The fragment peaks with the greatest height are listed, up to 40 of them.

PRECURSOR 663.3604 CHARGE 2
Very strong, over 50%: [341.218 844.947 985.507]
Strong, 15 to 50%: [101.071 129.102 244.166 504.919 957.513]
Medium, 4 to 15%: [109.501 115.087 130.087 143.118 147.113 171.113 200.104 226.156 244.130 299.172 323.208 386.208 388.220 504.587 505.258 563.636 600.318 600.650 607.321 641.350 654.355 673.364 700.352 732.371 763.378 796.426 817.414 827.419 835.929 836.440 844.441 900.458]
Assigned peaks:
147.113 y1 +K
244.166 y2 +P
341.218 y3 +P
673.364 b6
817.414 b8 +SG
985.507 b10 +PA
129.102 y1-H2O
130.087 y1-NH3
226.156 y2-H2O
323.208 y3-H2O
957.513 a10
654.355 precursor-H2O^2+
244.130 int(VSG)
101.071 imm(Q)
Interpretation: TRQTSVSGPAPPK
Reliability: secure
Modified residues: none; Chemical formula: C56H96N18O19; Calculated mass: 1324.7099 Da; Matched intensity: 59%; Source protein: Synapsin-1 (SYN1, P17600); Taxon: Homo sapiens; Measured neutral mass: 1324.706 Da; Order not shown by the fragments: T1-V6, S7-G8, P9-A10

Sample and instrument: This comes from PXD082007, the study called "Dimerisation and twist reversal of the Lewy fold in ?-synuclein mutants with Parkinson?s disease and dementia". Derived from Homo sapiens. Conditions of this sample: material: brain; extract: sarkosyl-insoluble fraction; method: label-free LC-MS/MS, Q Exactive Plus. Digestion of the proteins employed trypsin. Fragmentation was done with HCD.